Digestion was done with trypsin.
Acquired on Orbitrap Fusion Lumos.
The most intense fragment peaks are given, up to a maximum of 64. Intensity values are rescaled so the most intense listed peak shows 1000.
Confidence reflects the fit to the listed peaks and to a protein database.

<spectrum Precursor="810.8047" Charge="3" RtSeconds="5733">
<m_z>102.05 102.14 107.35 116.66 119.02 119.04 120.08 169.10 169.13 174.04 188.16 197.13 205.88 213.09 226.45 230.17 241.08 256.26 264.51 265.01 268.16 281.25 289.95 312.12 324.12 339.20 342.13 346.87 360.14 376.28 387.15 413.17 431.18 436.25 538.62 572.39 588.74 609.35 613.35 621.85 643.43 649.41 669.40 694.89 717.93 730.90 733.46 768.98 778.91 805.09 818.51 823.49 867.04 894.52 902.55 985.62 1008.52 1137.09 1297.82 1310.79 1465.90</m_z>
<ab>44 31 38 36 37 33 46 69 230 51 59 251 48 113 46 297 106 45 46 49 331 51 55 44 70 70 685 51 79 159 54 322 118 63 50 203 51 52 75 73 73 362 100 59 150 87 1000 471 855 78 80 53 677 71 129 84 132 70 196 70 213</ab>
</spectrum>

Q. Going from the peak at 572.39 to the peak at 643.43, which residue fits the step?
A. The two peaks differ by 71.04; this matches alanine (A), residue mass 71.04.

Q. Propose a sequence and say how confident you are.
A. (ac)-SETAPVAPVAPAPAEK(tmt)APVK(tmt) (0.99)

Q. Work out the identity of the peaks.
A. 376.28 y1, 572.39 y3, 643.43 y4, 1297.82 y8, 649.41 y8^2, 1465.90 y10, 733.46 y10^2, 768.98 y11^2, 818.51 y12^2, 867.04 y13^2, 902.55 y14^2, 360.14 b3, 431.18 b4, 241.08 b2-H2O, 342.13 b3-H2O, 413.17 b4-H2O, 102.05 a1, 169.10 int. AP, 169.13 int. PV-CO, 197.13 int. PV, 268.16 int. APV, 339.20 int. APVA, 436.25 int. PVAPA, 230.17 intact tag

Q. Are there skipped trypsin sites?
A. Missed cleavage count: 1; located after K16.